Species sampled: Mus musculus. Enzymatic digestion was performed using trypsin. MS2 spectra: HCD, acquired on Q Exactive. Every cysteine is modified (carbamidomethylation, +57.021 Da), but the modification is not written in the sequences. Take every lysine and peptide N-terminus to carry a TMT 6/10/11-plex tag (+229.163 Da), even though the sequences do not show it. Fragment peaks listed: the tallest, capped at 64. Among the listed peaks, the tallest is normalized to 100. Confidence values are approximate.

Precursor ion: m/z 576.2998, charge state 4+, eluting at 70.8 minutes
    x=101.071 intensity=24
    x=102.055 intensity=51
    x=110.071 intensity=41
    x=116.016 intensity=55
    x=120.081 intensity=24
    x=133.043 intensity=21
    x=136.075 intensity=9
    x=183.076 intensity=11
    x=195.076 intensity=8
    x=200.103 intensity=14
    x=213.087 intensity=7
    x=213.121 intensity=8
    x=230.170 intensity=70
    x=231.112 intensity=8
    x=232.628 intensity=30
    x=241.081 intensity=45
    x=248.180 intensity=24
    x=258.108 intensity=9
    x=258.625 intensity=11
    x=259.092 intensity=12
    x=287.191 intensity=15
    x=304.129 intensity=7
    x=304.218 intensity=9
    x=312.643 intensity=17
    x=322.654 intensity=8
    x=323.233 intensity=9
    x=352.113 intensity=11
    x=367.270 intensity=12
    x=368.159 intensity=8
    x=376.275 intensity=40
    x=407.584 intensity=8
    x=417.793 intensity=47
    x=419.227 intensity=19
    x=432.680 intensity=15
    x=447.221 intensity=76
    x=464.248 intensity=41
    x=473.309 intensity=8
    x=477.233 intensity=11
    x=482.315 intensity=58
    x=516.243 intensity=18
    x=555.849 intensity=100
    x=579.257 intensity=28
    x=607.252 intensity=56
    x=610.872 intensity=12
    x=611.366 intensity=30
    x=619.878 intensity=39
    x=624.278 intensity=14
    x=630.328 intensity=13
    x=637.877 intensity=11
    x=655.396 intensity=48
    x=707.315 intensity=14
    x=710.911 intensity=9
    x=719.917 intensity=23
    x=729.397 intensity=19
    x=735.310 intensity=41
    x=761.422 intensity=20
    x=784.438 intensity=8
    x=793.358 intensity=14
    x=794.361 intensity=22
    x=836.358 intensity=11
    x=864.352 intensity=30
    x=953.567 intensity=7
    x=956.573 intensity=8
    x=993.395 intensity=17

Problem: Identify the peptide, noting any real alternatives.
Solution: GCCQEEAQFETKK
ID confidence: high

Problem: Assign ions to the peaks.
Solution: 101.071 = imm(Q) | 102.055 = imm(E) | 120.081 = imm(F) | 133.043 = imm(C(cam)) | 200.103 = int AQ | 230.170 = whole tag | 241.081 = int EE-H2O | 258.108 = int QE | 259.092 = int EE | 287.191 = b1 | 367.270 = y2++ | 376.275 = y1 | 417.793 = y3++ | 419.227 = a2 | 447.221 = b2 | 473.309 = y4-H2O++ | 482.315 = y4++ | 555.849 = y5++ | 579.257 = a3 | 607.252 = b3 | 610.872 = y6-H2O++ | 611.366 = y6-NH3++ | 619.878 = y6++ | 655.396 = y7++ | 707.315 = a4 | 710.911 = y8-H2O++ | 719.917 = y8++ | 735.310 = b4 | 784.438 = y9++ | 836.358 = a5 | 864.352 = b5 | 993.395 = b6

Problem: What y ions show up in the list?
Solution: y1, y2, y3, y4, y5, y6, y7, y8 and y9.

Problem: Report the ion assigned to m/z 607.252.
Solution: m/z 607.252, ion b3, the first 3 residues (GCC), charge 1+.